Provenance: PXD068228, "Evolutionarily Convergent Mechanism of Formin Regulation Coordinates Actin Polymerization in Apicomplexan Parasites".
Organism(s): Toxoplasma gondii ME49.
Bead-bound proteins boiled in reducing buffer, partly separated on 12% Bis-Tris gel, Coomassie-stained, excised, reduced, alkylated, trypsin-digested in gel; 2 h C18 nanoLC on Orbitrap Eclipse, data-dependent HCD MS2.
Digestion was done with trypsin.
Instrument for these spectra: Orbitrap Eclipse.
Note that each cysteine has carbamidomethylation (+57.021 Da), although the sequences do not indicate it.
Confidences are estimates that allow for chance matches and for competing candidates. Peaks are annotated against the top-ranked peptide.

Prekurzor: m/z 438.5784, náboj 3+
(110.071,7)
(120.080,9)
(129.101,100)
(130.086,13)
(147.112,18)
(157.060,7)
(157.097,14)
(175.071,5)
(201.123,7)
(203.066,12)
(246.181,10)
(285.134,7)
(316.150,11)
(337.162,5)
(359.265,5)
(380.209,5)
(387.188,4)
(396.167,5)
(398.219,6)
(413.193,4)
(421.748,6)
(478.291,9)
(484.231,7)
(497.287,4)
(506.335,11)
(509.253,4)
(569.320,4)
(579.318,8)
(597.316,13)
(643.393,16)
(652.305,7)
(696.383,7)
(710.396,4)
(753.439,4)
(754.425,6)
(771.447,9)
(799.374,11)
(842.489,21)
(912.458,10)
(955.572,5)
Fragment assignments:
147.11	y1
246.18	y2
359.27	y3
506.34	y4
643.39	y5
771.45	y6
842.49	y7
421.75	y7++
955.57	y8
478.29	y8++
579.32	y10++
157.10	b2
130.09	y1-NH3
754.43	y6-NH3
129.10	a2
175.07	int(SD-CO)
203.07	int(SD)
285.13	int(HF)
316.15	int(SDL)
337.16	int(AQH)
387.19	int(SDLA)
398.22	int(HFL)
413.19	int(QHF)
484.23	int(AQHF)
497.29	int(HFLV)
110.07	immonium H
120.08	immonium F
Proposed sequence: GVSDLAQHFLVK [0.99]
Modifications: none
Precursor error: -0.4 ppm
Bonds covered: 9 of 11
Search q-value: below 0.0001